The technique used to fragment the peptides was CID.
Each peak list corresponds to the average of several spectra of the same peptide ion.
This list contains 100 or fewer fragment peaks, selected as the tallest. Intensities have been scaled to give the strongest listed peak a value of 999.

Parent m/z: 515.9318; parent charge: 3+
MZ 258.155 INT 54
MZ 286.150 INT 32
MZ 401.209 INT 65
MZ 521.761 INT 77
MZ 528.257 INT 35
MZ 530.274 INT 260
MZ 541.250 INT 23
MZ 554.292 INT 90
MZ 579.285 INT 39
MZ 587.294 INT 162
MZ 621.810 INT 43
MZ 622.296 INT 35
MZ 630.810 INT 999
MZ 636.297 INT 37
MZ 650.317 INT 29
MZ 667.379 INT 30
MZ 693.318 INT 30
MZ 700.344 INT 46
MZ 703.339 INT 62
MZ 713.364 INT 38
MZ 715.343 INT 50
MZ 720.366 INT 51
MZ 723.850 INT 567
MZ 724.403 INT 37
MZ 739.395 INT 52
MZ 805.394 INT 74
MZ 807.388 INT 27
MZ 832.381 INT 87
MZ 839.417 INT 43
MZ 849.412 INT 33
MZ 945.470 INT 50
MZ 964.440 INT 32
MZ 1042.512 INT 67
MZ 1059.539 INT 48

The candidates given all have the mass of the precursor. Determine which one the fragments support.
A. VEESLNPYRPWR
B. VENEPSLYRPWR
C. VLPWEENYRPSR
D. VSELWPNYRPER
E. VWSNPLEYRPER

Answer E: VWSNPLEYRPER. Matched b and y ions by option: 1 for A, 1 for B, 2 for C, 4 for D and 10 for E.

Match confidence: very strong, 99%
Peak assignments: 630.810 = y10 2+ | 723.850 = y11 2+ | 530.274 = y8 2+ | 587.294 = y9 2+ | 832.381 = y6-NH3 | 521.761 = y8-NH3 2+ | 1042.512 = y8-NH3 | 401.209 = y3 | 703.339 = y5-NH3 | 258.155 = a2 | 720.366 = y5 | 945.470 = y7-NH3 | 1059.539 = y8 | 621.810 = b10 2+ | 622.296 = y10-NH3 2+ | 849.412 = y6 | 286.150 = b2